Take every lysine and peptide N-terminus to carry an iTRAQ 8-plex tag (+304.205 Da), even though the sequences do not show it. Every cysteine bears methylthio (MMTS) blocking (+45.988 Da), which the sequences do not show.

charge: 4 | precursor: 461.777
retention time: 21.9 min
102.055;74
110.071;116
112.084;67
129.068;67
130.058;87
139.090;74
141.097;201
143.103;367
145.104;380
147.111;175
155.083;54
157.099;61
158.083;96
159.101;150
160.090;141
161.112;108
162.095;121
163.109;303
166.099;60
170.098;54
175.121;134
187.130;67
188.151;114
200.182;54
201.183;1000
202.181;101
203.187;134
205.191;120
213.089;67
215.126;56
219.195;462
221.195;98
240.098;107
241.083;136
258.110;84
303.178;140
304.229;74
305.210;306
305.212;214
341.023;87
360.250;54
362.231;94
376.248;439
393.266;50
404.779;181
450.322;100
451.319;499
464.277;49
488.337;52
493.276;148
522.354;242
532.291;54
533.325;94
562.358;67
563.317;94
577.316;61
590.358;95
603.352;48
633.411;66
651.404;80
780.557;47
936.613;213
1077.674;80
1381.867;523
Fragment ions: y1 +K at 451.319, y2 +A at 522.354, y3 +E at 651.404, b1 +A at 376.248, b2 2+ +K at 404.779, b3 +Q at 936.613, b4 2+ +E at 533.325, a2 at 780.557, immonium E at 102.055, whole tag at 305.212
Potential peptides:
1) AKQEQEAK - 99%
PTMs: only the fixed ones | Chemical formula: C59[13C]21H138N21[15N]3O24 | Theoretical neutral mass: 1843.0931 Da | Explained intensity: 21% | Bond coverage: 7 of 7 | Protein match: Lupus La protein (SSB, P05455) | Position in protein: 207-214 | Precursor neutral mass: 1843.079 Da | Residues whose order the peaks leave open: none

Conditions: Species: Homo sapiens. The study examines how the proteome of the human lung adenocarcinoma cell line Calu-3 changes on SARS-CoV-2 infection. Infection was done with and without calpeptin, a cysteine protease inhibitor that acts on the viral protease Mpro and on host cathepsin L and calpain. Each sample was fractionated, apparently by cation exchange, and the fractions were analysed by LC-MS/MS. Sample details: strain: Calu-3; material: cells. Peptides were generated by digestion with trypsin. The measurements were made on TripleTOF 5600.